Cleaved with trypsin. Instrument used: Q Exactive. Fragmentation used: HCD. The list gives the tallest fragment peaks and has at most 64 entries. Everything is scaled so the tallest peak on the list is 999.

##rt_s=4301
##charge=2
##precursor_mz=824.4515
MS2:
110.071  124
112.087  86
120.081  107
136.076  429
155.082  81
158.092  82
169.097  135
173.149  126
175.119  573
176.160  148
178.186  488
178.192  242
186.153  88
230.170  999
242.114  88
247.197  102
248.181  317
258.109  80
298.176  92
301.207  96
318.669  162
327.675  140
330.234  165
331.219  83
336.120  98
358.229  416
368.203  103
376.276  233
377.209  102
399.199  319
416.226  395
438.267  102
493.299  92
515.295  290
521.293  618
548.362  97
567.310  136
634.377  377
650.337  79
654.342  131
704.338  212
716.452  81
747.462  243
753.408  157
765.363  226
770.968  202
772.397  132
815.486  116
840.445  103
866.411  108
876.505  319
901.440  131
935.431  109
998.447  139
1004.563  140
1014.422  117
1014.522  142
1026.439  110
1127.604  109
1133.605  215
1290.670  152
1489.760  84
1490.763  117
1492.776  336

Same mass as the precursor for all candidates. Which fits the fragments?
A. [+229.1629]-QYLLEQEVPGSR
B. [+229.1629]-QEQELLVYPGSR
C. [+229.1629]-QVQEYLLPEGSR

Option A: [+229.1629]-QYLLEQEVPGSR.

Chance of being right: 0.99
Matched peaks:
175.12  y1
416.23  y4
515.30  y5
772.40  y7
901.44  y8
1014.52  y9
1127.60  y10
1290.67  y11
358.23  b1
521.29  b2
634.38  b3
747.46  b4
876.51  b5
1004.56  b6
1133.61  b7
158.09  y1-NH3
399.20  y4-NH3
330.23  a1
493.30  a2
155.08  internal PG
242.11  internal PGS
258.11  internal EQ
112.09  R-NH3 immonium
136.08  Y immonium
230.17  tag ion